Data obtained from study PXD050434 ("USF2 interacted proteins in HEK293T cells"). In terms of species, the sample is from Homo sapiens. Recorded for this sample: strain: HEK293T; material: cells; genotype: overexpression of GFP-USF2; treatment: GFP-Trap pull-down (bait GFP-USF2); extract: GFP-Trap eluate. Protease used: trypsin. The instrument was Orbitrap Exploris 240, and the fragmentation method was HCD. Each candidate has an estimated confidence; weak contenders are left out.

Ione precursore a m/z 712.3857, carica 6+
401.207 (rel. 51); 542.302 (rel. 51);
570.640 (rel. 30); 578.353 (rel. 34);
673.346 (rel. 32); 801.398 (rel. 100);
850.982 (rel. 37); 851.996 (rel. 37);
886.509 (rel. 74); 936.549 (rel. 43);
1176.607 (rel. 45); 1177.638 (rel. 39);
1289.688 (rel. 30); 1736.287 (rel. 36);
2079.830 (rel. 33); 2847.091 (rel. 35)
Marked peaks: 1176.607 y10 | 1289.688 y11 +L | 850.982 y15 2+ | 886.509 y16 2+ +A | 542.302 b5 | 673.346 b6 +M | 801.398 b7 +Q | 401.207 b7 2+
Putative IDs: {"TVRNAMQIVGFMDHEAESVLAVVAAVLKLGNIEFKPESR": 0.60}